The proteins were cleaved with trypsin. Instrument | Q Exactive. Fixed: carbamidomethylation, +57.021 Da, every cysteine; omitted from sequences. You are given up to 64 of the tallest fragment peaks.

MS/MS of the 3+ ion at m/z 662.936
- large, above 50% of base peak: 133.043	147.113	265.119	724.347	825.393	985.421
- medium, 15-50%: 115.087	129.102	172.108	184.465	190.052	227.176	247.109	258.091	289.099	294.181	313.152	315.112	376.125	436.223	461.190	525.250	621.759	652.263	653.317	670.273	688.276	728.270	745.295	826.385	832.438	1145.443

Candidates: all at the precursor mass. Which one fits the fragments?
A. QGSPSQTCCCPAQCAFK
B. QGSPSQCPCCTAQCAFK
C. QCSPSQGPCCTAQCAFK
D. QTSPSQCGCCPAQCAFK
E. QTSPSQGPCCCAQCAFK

C.

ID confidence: 99%
Marked peaks: 147.113 -> y1; 294.181 -> y2; 525.250 -> y4; 653.317 -> y5; 724.347 -> y6; 825.393 -> y7; 985.421 -> y8; 1145.443 -> y9; 621.759 -> y10²⁺; 289.099 -> b2; 376.125 -> b3; 688.276 -> b6; 745.295 -> b7; 129.102 -> y1-H2O; 728.270 -> b7-NH3; 258.091 -> int(PC); 313.152 -> int(PSQ); 315.112 -> int(GPC); 133.043 -> C(cam) immonium